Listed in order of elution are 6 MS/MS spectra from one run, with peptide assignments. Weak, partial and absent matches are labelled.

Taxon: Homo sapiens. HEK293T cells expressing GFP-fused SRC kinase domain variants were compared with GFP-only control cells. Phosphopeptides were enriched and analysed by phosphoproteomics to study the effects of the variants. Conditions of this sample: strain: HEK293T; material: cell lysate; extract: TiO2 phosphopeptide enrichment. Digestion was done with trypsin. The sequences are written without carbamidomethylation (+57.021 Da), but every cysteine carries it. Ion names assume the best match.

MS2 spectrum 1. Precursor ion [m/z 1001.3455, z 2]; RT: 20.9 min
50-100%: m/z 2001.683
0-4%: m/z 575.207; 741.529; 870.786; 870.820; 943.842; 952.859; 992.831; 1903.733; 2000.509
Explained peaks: y14++ at 870.786 | b5-H2O at 575.207 | p-NH3++ at 992.831 | p at 2001.683
Hits:
  FNDSEGDDTEETEDY[Phospho]R, 20%
  FNDS[Phospho]EGDDTEETEDYR, 15%
  FNDSEGDDTEET[Phospho]EDYR, 15%
  FNDSEGDDT[Phospho]EETEDYR, 10%
Same sequence; the site is what is uncertain.

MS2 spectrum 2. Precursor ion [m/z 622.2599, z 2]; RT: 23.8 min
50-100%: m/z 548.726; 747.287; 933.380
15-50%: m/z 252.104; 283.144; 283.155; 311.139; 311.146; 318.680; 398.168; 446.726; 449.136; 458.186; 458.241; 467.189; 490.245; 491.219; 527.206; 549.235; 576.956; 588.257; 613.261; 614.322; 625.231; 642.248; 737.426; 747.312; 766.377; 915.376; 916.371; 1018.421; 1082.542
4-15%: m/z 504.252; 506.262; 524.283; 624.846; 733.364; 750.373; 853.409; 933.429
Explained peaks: y5 at 504.252 | y6 at 747.287 | y8 at 933.380 | y8++ at 467.189 | y9++ at 548.726 | b2 at 311.139 | b3 at 398.168 | y8-H2O at 915.376 | y8-H2O++ at 458.186 | a2 at 283.144 | p-H2O++ at 613.261
Hits:
  FYSVY[Phospho]GSGQR, 99%
Bond coverage: 5 of 9 | Protein: Small ribosomal subunit protein mS23 (MRPS23, Q9Y3D9) | Protein's organism: Homo sapiens

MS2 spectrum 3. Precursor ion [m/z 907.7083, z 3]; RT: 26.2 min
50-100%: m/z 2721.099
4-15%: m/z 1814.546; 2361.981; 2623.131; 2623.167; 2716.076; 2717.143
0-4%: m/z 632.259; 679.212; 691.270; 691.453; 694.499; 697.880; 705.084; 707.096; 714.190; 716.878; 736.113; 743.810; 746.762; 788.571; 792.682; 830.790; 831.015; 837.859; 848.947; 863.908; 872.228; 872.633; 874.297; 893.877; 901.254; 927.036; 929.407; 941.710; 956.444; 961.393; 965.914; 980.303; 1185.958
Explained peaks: y9 at 956.444 | y22 at 2361.981 | y23+++ at 831.015 | p at 2721.099
Hits:
  TEEPLGS[Phospho]PHPSGTVES[Phospho]PGEGPQDTR, 40%
  T[Phospho]EEPLGSPHPSGTVES[Phospho]PGEGPQDTR, 5%
Same sequence; the site is what is uncertain.

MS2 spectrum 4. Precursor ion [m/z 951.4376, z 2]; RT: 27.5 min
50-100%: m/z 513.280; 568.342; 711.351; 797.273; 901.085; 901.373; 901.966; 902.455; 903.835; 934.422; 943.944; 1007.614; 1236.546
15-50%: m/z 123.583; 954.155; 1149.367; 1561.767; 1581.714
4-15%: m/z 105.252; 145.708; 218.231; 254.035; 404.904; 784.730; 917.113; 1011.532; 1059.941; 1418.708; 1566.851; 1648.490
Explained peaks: y6 at 711.351 | b5 at 568.342 | y11-H3PO4 at 1236.546 | p-H3PO4++ at 902.455
Hits:
  NILVQTPES[Phospho]ESPQSHR, 40%
  NILVQT[Phospho]PESESPQSHR, 15%
Same sequence; the site is what is uncertain.

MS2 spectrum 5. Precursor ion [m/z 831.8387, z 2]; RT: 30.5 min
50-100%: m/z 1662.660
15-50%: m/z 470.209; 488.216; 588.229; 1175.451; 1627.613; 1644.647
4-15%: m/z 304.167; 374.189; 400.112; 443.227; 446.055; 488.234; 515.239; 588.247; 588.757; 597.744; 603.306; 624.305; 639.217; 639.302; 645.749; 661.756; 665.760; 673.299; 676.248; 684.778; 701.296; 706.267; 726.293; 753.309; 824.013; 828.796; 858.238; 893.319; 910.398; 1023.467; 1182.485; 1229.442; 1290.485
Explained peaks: y7 at 893.319 | y10 at 1175.451 | y10++ at 588.229 | y11 at 1290.485 | y11++ at 645.749 | b4 at 488.216 | b4-H2O at 470.209 | p at 1662.660
Hits:
  QMLDPANY[Phospho]GTGMER, 85%
Bond coverage: 3 of 13 | Protein: Proliferation marker protein Ki-67 (MKI67, P46013) | Protein's organism: Homo sapiens

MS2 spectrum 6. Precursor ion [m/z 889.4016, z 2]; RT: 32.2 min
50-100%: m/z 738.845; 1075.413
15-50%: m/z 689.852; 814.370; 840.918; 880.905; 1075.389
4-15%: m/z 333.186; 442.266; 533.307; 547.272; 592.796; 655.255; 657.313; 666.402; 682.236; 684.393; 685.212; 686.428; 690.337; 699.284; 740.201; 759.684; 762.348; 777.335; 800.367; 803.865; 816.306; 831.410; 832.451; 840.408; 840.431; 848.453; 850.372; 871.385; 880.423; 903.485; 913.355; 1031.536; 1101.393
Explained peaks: y3 at 333.186 | y5 at 533.307 | y8 at 832.451 | y9 at 903.485 | y14++ at 738.845 | y12-H3PO4++ at 592.796 | y14-H3PO4++ at 689.852 | b8-H3PO4 at 777.335 | p-H3PO4++ at 840.408 | p-NH3++ at 880.905
Hits:
  ATEPPS[Phospho]PDAGELSLASR, 90%
Bond coverage: 5 of 16 | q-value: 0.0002 | Protein: ATP-dependent RNA helicase SUPV3L1, mitochondrial (SUPV3L1, Q8IYB8) | Protein's organism: Homo sapiens